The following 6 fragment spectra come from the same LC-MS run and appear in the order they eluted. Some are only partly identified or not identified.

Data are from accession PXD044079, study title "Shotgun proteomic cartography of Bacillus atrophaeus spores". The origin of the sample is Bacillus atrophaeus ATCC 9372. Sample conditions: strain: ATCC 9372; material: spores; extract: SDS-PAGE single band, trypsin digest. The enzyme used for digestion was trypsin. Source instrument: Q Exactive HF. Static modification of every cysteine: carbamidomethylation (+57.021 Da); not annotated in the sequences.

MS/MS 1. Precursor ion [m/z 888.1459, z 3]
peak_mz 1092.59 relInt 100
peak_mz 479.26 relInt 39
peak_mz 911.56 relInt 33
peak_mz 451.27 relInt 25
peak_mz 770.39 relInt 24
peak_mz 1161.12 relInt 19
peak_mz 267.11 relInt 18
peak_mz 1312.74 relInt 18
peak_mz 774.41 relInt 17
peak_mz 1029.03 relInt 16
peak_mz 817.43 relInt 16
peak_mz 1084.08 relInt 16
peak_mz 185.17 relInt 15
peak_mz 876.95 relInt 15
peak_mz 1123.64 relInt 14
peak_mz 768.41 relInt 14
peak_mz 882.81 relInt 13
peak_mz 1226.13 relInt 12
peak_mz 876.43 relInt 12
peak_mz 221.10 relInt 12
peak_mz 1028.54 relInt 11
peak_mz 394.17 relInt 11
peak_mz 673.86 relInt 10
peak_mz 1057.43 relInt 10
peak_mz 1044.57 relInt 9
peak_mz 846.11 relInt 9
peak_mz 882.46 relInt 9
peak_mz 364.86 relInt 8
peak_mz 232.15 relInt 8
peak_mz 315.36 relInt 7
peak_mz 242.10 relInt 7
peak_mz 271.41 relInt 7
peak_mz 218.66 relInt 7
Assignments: nothing assigned
First choice: no confident match

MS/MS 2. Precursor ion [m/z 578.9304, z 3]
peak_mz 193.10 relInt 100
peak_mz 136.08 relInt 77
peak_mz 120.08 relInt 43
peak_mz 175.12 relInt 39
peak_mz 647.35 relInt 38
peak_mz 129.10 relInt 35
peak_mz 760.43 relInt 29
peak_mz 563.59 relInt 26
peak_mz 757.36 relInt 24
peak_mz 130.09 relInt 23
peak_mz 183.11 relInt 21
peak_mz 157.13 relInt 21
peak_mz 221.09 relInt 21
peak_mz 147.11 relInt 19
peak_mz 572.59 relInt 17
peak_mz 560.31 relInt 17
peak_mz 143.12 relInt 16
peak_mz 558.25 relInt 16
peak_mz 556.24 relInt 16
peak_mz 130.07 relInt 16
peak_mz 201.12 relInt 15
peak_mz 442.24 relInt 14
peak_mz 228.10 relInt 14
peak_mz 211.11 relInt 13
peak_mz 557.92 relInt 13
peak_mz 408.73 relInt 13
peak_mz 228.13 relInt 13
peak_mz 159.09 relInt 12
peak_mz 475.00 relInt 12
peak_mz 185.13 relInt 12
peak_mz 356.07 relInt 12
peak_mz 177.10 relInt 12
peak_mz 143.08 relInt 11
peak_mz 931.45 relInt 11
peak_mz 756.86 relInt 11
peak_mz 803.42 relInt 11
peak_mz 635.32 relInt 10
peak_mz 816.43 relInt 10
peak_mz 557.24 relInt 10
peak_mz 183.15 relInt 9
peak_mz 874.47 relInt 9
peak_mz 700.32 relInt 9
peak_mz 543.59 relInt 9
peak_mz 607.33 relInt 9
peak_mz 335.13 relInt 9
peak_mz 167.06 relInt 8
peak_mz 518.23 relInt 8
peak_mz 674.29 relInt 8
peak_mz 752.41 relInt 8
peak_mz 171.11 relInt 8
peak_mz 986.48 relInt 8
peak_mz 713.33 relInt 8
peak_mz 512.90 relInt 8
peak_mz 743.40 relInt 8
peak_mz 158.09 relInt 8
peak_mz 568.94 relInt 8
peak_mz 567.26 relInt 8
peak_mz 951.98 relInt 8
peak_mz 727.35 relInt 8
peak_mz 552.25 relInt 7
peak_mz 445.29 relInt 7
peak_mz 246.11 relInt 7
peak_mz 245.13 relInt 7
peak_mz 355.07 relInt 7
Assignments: nothing assigned
First choice: unidentified

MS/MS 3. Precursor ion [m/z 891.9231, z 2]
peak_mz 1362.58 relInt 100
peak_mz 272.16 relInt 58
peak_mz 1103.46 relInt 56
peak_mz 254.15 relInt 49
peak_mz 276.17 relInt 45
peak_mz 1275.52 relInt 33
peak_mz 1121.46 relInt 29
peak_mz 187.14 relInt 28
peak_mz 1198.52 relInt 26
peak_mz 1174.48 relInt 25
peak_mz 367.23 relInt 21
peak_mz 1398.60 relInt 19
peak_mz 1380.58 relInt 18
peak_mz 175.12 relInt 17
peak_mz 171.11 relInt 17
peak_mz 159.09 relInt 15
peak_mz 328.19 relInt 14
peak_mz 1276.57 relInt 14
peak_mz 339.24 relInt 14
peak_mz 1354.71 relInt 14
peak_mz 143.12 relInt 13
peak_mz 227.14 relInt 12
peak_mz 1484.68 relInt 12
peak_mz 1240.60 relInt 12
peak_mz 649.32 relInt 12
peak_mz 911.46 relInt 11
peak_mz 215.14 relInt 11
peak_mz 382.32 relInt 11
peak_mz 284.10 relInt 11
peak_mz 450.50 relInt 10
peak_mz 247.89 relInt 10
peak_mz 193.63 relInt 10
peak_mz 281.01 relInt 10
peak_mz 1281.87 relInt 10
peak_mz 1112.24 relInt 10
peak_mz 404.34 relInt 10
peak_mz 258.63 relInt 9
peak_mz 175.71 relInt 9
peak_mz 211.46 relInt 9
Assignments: nothing assigned
First choice: unassigned

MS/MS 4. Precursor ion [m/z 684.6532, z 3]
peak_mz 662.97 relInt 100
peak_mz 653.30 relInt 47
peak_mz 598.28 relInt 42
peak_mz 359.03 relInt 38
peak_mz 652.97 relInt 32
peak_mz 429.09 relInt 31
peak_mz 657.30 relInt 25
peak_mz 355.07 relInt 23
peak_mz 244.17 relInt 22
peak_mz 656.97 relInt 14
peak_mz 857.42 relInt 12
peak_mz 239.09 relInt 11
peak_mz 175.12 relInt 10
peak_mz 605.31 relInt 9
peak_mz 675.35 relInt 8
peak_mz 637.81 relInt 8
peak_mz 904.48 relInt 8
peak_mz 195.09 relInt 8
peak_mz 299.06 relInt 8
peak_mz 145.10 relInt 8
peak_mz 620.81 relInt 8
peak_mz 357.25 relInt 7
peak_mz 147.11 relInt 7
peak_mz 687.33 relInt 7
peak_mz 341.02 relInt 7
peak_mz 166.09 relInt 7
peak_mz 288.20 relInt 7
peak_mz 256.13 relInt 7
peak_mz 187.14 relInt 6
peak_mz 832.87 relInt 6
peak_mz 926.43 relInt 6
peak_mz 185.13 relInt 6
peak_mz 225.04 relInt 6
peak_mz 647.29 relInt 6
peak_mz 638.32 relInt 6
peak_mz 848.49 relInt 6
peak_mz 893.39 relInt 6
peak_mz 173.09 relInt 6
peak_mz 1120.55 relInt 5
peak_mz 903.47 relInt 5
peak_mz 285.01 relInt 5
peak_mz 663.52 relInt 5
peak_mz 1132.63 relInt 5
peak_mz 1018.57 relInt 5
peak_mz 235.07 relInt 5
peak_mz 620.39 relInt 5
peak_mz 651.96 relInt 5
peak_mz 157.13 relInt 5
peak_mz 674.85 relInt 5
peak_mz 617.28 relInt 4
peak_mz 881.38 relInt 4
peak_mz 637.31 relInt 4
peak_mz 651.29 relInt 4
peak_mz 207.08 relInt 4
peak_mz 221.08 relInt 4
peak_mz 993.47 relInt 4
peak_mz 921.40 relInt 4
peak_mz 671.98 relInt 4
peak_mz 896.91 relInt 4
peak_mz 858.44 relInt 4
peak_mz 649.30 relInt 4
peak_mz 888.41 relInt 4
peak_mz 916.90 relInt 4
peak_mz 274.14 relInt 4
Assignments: nothing assigned
First choice: no reliable match

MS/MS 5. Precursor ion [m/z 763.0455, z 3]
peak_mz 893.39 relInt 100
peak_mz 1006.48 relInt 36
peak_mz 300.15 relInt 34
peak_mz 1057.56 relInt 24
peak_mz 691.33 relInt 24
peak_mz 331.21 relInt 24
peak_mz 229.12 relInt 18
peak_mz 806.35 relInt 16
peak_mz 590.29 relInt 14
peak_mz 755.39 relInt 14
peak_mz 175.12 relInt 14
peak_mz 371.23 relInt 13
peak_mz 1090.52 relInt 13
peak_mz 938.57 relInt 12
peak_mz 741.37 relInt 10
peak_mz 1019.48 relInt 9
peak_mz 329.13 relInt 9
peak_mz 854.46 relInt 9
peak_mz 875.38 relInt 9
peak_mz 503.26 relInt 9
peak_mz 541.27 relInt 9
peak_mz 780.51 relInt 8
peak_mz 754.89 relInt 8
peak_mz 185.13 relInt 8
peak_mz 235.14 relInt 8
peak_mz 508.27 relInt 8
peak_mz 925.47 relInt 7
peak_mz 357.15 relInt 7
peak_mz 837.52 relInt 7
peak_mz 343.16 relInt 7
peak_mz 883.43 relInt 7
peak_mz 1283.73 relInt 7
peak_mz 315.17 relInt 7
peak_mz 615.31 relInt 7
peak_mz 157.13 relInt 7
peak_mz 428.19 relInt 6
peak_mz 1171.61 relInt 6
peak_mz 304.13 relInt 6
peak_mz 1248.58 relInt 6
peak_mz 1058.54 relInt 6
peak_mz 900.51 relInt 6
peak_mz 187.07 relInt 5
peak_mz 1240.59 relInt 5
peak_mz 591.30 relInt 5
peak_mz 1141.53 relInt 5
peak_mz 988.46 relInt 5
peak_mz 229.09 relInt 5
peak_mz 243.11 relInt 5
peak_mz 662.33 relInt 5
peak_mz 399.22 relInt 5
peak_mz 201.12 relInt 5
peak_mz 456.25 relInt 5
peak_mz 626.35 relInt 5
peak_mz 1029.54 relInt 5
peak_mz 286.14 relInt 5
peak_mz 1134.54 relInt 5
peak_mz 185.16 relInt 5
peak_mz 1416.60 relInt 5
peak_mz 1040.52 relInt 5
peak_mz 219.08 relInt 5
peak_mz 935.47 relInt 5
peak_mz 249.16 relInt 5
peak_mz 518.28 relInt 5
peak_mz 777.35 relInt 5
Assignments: nothing assigned
First choice: no peptide assigned

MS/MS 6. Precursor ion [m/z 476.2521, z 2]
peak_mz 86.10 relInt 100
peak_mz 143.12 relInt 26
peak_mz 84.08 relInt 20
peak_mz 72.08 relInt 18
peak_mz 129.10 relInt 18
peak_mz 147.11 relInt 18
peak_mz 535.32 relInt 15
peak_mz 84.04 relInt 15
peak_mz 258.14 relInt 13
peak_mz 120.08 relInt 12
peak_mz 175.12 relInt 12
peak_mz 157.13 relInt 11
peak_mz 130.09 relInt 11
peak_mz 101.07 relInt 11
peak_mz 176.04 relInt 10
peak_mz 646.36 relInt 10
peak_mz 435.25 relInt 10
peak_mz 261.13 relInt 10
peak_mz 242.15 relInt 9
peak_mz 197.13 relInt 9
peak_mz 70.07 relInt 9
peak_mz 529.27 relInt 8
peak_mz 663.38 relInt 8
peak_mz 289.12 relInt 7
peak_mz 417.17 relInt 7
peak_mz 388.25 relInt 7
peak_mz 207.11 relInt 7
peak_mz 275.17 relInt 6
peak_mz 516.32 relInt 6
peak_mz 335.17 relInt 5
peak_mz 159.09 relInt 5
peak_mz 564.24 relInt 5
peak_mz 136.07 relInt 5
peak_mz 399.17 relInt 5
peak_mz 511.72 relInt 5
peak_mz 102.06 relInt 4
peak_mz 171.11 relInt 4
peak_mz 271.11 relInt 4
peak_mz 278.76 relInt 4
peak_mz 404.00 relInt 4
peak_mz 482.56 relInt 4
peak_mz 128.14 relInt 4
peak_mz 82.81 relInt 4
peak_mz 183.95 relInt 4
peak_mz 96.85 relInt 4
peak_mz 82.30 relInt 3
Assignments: {"147.11": "y1+", "275.17": "y2+", "388.25": "y3+", "564.24": "b4+", "129.10": "y1-H2O+", "130.09": "y1-NH3+", "258.14": "y2-NH3+", "84.04": "immonium Q-NH3", "84.08": "immonium K-NH3", "86.10": "immonium L/I", "101.07": "immonium Q", "120.08": "immonium F"}
First choice: [+42.0106]-M[+15.9949]FNLIQK
Posterior probability: 0.45